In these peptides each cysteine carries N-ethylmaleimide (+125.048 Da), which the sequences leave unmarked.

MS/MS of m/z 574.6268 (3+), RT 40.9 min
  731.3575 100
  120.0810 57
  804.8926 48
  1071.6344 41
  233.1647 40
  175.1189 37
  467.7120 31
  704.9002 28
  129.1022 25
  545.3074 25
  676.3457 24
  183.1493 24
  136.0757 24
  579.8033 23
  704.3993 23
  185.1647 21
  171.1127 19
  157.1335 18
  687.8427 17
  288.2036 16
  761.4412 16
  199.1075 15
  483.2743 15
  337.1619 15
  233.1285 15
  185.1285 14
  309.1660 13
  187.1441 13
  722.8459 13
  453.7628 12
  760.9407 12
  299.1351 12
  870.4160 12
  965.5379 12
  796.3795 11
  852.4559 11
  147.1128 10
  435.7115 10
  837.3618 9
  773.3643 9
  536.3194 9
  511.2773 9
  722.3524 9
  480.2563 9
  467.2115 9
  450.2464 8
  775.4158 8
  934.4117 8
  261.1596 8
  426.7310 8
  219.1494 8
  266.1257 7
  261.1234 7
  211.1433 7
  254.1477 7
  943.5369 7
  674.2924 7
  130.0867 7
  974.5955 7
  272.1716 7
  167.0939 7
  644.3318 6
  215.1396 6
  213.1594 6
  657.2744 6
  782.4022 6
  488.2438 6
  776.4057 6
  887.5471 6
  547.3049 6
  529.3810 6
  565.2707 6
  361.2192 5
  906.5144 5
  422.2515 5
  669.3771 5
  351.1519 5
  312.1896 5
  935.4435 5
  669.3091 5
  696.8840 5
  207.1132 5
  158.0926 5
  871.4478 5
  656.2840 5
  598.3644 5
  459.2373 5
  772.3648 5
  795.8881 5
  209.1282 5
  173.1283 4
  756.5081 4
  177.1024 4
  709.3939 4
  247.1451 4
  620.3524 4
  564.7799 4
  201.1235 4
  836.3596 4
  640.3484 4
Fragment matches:
y12^2 731.3575
immonium F 120.0810
y13^2 804.8926
a2 233.1647
y1 175.1189
y9^2 579.8033
y11^2 687.8427
y12-17^2 722.8459
y7^2 453.7628
y13-17^2 796.3795
y8^2 511.2773
y12-18^2 722.3524
y6-18 775.4158
b2 261.1596
y10^2 644.3318
y6-17 776.4057
y3 361.2192
y7 906.5144
y1-17 158.0926
y13-18^2 795.8881
Peptide: IFSSEHDIFRESVR
Confidence: 99%
Molecular formula: C76H116N22O24; Calculated monoisotopic mass: 1720.8533 Da; Error: +3.1 ppm; Explained intensity: 34%; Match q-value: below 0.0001; Order not fixed by the main ion series: I8-E11, S12-V13

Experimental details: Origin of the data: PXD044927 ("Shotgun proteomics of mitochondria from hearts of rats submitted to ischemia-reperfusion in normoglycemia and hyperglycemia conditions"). Taxon: Rattus norvegicus. Conditions of this sample: material: cardiac mitochondria; treatment: ex vivo ischemia-reperfusion; medium: hyperglycemic Krebs-Henseleit buffer. Protease used: trypsin. Instrument for these spectra: Q Exactive HF.